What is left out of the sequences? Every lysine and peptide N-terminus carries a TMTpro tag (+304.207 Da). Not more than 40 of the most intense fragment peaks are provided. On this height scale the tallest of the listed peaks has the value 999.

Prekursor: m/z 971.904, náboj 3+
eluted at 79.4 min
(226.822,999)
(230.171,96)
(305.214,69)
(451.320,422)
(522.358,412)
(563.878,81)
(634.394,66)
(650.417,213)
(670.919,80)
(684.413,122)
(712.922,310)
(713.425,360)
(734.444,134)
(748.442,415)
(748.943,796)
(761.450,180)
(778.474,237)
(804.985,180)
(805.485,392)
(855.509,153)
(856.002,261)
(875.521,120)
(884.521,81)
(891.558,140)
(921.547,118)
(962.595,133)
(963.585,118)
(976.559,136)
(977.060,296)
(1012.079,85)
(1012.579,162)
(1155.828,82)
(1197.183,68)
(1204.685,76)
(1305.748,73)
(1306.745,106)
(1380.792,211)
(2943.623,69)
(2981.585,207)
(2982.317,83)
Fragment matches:
ion	m/z
y1	451.32
b9^2	748.44
y2	522.36
b8^2 iso1	713.43
b8^2	712.92
b14^2 iso1	977.06
b11^2 iso1	856.00
y4	778.47
y3	650.42
y4-NH3	761.45
b10^2	804.99
b15^2 iso1	1012.58
b11^2	855.51
y5	891.56
b14^2	976.56
y6	962.60
b7^2	684.41
y10 iso1	1306.75
b15^2	1012.08
y10	1305.75
whole tag	305.21
Candidate: KGYIN(-nh3)SLGALTGGQALQQAK (confidence 70%)
Observed mass: 2912.690 Da

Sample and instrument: Enzyme used for proteolysis: trypsin. Measured on Orbitrap Fusion Lumos.